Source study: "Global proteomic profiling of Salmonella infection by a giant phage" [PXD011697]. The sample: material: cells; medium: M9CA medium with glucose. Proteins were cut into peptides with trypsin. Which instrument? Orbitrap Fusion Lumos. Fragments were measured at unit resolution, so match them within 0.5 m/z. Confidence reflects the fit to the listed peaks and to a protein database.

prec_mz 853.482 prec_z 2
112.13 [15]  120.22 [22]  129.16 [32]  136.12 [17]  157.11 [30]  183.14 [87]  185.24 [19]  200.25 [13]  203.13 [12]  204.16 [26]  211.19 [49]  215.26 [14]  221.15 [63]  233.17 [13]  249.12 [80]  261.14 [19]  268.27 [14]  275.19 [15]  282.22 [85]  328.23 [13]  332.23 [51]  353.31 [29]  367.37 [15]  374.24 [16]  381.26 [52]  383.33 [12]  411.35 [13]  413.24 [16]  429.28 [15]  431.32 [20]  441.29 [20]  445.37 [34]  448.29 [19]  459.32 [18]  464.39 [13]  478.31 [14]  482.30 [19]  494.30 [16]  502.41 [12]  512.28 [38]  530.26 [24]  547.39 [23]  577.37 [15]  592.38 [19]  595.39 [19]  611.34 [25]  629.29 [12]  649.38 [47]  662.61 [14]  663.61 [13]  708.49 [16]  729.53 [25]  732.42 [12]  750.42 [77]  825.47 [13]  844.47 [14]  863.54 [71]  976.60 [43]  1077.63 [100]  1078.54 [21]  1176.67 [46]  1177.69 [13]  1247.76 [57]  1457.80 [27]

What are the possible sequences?
M(+15.99)TPIAVTLLTGFLGAGK
Certainty: 99%
Also possible: nothing close

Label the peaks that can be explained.
120.22 imm F, 129.16 y1-H2O, 204.16 y2, 221.15 a2, 249.12 b2, 275.19 y3, 328.23 b3-H2O, 332.23 y4, 431.32 a4, 441.29 b4-H2O, 445.37 y5, 459.32 b4, 512.28 b5-H2O, 530.26 b5, 592.38 y6, 611.34 b6-H2O, 629.29 b6, 649.38 y7, 729.53 y15++, 732.42 y8-H2O, 750.42 y8, 825.47 b8-H2O, 844.47 prec-H2O++, 863.54 y9, 976.60 y10, 1077.63 y11, 1078.54 y11 isotope, 1176.67 y12, 1177.69 y12 isotope, 1247.76 y13, 1457.80 y15

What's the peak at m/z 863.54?
You are looking at y9 at m/z 863.54, which corresponds to the last 9 residues (LTGFLGAGK), charge 1+.

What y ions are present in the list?
y2, y3, y4, y5, y6, y7, y8, y9, y10, y11, y12, y13 and y15.

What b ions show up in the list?
b2, b4, b5 and b6.